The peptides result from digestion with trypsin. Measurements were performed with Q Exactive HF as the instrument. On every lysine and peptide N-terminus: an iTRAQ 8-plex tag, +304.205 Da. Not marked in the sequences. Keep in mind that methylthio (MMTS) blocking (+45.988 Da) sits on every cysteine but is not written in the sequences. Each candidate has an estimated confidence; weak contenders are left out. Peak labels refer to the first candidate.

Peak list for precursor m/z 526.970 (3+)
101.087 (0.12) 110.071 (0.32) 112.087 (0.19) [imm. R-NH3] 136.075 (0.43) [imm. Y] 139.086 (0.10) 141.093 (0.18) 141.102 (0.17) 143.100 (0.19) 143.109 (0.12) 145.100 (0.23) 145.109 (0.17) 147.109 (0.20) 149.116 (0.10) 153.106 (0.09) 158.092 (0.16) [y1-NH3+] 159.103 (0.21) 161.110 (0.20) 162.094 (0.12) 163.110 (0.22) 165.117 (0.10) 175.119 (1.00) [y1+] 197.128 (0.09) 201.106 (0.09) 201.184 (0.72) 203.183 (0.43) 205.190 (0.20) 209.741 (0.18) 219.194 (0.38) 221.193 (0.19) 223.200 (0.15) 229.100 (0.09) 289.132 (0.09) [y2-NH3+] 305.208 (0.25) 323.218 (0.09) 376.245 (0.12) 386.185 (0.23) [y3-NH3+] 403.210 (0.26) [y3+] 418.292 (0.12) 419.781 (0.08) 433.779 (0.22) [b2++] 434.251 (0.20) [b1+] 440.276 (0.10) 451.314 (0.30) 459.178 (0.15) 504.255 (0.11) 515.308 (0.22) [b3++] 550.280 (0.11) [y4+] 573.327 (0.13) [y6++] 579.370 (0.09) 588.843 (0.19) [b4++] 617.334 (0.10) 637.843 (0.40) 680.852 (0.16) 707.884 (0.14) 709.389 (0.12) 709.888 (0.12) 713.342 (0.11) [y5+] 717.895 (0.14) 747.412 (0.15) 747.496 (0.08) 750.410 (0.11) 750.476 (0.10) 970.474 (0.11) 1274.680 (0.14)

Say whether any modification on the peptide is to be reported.
No, there is none to report.

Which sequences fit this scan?
EKYFPMR, probability 0.99